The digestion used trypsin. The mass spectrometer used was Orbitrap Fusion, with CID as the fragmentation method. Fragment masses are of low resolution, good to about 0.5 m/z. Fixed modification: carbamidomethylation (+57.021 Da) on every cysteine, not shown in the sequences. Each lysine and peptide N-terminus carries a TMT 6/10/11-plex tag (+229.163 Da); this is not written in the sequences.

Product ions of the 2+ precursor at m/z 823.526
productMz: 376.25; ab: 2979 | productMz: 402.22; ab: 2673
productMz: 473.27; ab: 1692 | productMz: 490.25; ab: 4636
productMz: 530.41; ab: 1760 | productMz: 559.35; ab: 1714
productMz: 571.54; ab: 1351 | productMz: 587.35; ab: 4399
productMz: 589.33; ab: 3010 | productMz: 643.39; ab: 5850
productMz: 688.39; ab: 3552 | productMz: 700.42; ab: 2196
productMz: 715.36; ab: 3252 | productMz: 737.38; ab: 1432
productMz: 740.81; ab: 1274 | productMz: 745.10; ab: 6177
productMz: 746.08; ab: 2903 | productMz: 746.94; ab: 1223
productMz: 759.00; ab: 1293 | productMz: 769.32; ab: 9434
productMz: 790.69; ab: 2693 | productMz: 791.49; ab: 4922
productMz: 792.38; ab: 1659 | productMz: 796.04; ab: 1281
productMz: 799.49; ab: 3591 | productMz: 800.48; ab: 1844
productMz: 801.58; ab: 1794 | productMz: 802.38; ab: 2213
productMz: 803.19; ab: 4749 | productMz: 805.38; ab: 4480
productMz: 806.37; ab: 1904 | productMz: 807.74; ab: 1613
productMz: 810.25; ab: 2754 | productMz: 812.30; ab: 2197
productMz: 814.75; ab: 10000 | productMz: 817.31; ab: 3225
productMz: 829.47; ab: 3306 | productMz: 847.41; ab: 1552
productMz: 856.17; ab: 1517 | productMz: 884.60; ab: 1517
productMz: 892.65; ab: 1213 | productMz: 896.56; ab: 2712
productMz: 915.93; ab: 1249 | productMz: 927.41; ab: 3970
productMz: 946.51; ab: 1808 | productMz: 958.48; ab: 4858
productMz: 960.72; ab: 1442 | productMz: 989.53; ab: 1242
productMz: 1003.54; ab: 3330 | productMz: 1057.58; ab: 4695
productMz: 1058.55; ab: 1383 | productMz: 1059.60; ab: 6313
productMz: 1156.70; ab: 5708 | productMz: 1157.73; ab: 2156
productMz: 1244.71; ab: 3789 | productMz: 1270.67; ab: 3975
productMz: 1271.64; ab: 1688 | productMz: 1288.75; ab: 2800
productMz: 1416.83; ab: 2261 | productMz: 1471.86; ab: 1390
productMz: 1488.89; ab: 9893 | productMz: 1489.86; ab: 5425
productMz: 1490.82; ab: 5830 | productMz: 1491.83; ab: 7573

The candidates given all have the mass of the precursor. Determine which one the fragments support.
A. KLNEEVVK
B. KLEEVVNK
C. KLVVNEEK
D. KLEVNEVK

Answer: B

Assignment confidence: confident
Peak assignments: y1 +K = 376.25 | y2 +N = 490.25 | y3 +V = 589.33 | y4 +V = 688.39 | y5 +E = 817.31 | y6 +E = 946.51 | y7 +L = 1059.60 | y7²⁺ = 530.41 | b1 +K = 587.35 | b2 +L = 700.42 | b3 +E = 829.47 | b4 +E = 958.48 | b5 +V = 1057.58 | b6 +V = 1156.70 | b7 +N = 1270.67 | y2-NH3 = 473.27 | a1 = 559.35 | p-H2O²⁺ = 814.75 | b5 isotope = 1058.55 | b6 isotope = 1157.73 | b7 isotope = 1271.64